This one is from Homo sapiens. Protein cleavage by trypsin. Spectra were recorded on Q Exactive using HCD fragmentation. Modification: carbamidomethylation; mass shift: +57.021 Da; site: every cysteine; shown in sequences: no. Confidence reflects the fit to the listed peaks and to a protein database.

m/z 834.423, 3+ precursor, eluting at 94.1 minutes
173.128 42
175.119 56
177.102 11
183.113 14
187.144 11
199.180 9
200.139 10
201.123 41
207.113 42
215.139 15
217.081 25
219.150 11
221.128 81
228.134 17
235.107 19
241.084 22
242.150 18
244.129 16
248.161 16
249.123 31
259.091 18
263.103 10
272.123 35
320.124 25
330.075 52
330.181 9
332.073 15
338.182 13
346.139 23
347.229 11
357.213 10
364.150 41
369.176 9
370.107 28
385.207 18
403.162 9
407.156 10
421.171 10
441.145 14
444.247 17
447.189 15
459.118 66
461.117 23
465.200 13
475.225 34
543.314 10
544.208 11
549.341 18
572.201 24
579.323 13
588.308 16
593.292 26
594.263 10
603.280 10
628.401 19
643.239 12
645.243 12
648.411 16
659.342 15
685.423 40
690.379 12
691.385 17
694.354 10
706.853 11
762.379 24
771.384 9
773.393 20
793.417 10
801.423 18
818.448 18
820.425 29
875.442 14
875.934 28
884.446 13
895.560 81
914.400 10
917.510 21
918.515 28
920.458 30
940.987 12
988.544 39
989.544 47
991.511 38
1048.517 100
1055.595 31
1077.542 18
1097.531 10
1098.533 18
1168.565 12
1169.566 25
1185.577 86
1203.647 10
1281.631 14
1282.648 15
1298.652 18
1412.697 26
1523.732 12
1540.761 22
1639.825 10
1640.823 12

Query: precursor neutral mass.
The m/z less the proton mass (1.00728), all multiplied by 3, is 2500.247 Da.

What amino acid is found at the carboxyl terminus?
It is arginine (R).

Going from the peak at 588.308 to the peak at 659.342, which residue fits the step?
The distance between the peaks is 71.034, which fits the residue mass of alanine (A), 71.037.

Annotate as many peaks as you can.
[(175.119, "y1 +R"), (475.225, "y5"), (588.308, "y6 +L"), (659.342, "y7 +A"), (330.181, "y7++"), (773.393, "y8 +N"), (920.458, "y9 +F"), (991.511, "y10 +A"), (1048.517, "y11 +G"), (1185.577, "y12 +H"), (593.292, "y12++"), (1298.652, "y13 +I"), (1412.697, "y14 +N"), (706.853, "y14++"), (1540.761, "y15 +Q"), (1639.825, "y16 +V"), (820.425, "y16++"), (884.446, "y17++ +Q"), (940.987, "y18++ +L"), (1077.542, "y21++ +GDT"), (201.123, "b2 +LS"), (1168.565, "y12-NH3"), (1281.631, "y13-NH3"), (1523.732, "y15-NH3"), (762.379, "y15-NH3++"), (875.442, "y17-H2O++"), (875.934, "y17-NH3++"), (183.113, "b2-H2O"), (603.280, "b6-H2O"), (173.128, "a2"), (228.134, "int LGG"), (242.150, "int ALG"), (320.124, "int FGD"), (407.156, "int SFGD"), (421.171, "int FGDT"), (1640.823, "y16 M+1")]

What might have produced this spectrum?
#1 LSFGDTLQVQNIHGAFNALGGADR 99%